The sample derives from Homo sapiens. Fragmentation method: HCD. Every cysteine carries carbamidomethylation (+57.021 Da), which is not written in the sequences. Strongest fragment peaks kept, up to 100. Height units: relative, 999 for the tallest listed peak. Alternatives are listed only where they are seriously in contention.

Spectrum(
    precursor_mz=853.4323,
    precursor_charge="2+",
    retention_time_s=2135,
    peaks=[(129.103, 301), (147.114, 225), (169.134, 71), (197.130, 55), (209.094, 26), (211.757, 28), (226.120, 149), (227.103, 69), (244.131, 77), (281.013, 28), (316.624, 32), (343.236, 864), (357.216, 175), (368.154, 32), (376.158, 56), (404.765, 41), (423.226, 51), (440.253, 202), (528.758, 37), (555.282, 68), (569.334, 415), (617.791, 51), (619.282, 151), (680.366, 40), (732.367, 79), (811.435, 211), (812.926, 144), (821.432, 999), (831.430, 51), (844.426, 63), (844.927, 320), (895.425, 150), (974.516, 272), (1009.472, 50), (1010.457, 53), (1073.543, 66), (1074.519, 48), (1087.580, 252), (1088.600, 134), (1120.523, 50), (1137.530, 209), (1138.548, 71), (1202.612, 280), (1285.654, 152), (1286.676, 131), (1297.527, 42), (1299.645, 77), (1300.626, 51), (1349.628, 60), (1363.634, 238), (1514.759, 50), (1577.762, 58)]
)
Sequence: KDIM[+15.9949]DLYNQPEPVK, confident, 99%
Modified residues: oxidation on M4
Elemental formula: C75H120N18O25S
Monoisotopic mass: 1704.8393 Da
Share of listed intensity explained: 81%
Bond coverage: 12 of 13
Protein match: Interleukin-36 alpha (IL36A, Q9UHA7)
Protein positions: 90-103
Organism: Homo sapiens
Precursor neutral mass: 1704.850 Da
Residues whose order the peaks leave open: P12-V13
Peaks accounted for:
- 147.114: y1
- 343.236: y3
- 569.334: y5
- 811.435: y7
- 1087.580: y9
- 1202.612: y10
- 1577.762: y13
- 244.131: b2
- 357.216: b3
- 619.282: b5
- 732.367: b6
- 895.425: b7
- 1009.472: b8
- 1137.530: b9
- 617.791: b10(2+)
- 1363.634: b11
- 129.103: y1-18
- 680.366: y6-17
- 1285.654: y11-64
- 226.120: b2-18
- 227.103: b2-17
- 440.253: b4-64
- 555.282: b5-64
- 831.430: b7-64
- 821.432: parent-64(2+)
- 844.426: parent-18(2+)
- 844.927: parent-17(2+)
- 169.134: internal-PV-28
- 197.130: internal-PV
- 376.158: internal-DIM[+15.9949]
- 423.226: internal-PEPV